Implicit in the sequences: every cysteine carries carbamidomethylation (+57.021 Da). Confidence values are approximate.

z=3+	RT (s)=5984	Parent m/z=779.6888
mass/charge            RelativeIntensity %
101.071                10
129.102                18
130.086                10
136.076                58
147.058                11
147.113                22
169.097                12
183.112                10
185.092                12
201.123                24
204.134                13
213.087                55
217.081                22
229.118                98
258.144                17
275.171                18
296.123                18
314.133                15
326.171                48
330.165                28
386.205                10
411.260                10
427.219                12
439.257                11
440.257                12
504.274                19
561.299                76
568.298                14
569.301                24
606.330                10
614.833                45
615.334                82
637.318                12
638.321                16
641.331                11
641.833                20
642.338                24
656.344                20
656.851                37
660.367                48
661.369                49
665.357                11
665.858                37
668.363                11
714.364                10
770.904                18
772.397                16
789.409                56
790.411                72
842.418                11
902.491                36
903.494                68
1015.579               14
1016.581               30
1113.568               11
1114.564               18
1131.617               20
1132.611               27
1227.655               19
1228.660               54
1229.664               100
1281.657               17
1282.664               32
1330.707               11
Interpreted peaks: 101.071: immonium Q, 129.102: y1-H2O, 130.086: y1-NH3, 136.076: immonium Y, 147.113: y1, 169.097: b2-H2O, 504.274: y4, 641.331: y5
Suggested sequence: VSETLQEVYSSDWDGHEDLK (60%)
Observed mass: 2336.045 Da
Likely also present: LDTPDLLEVGTQQK [z=2] - 229.118: b2, 275.171: y2, 330.165: b3, 427.219: b4, 561.299: y5, 660.367: y6, 789.409: y7, 902.491: y8, 1015.579: y9, 1227.655: y11

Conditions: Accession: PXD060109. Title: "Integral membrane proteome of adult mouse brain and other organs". Organism(s): Mus musculus. Experimental condition: genotype: wild type; material: lung; extract: integral membrane fraction (carbonate-extracted); time: adult. Enzyme used for proteolysis: trypsin.